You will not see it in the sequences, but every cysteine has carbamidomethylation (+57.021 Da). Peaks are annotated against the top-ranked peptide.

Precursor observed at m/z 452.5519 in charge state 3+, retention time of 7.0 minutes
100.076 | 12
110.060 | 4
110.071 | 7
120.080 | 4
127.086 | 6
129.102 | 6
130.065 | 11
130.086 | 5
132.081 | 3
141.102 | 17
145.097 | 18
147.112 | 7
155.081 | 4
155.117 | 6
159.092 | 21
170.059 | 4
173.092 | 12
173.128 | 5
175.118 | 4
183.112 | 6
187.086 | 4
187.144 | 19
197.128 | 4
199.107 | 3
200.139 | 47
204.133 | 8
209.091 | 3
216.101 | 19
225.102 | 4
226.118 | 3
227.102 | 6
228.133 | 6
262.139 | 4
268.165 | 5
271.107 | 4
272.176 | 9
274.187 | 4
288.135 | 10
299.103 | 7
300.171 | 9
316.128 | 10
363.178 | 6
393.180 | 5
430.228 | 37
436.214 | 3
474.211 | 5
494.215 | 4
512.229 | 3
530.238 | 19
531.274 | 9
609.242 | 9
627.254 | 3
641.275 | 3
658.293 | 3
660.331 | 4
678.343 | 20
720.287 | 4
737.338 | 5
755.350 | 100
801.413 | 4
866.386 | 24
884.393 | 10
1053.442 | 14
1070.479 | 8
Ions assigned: y1 +K (147.11) | y2 +D (262.14) | y3 +M (393.18) | y4 +H (530.24) | y5 +Q (658.29) | y6 +P (755.35) | y7 +E (884.39) | y8 +W (1070.48) | b2 +AT (173.09) | y1-H2O (129.10) | y1-NH3 (130.09) | y4-H2O (512.23) | y5-NH3 (641.28) | y6-H2O (737.34) | y7-H2O (866.39) | y8-NH3 (1053.44) | b2-H2O (155.08) | b3-H2O (268.17) | a2 (145.10) | internal EP-CO (199.11) | internal EP-H2O (209.09) | internal PQ (226.12) | internal EP (227.10) | internal IW-CO (272.18) | internal WE-CO (288.14) | internal IW (300.17) | internal WE (316.13) | internal PQH (363.18) | internal PQHM (494.22) | internal PQHMD (609.24) | imm. H (110.07) | imm. W (159.09)
Potential peptides:
- ATIWEPQHMDK, 99%
Modified residues: none; Mass error: -0.1 ppm; Intensity explained: 54%; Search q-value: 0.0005; Precursor neutral mass: 1354.634 Da; Order not shown by the fragments: A1-T2

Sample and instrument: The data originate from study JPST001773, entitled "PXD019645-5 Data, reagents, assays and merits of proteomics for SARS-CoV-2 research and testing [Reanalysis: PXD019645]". Cell lysate digested and fractionated offline (about 48 fractions); fractions analysed by LC-MS/MS on an Orbitrap Fusion Lumos, processed with MaxQuant. Proteins were digested with trypsin. Spectra from Orbitrap Fusion Lumos.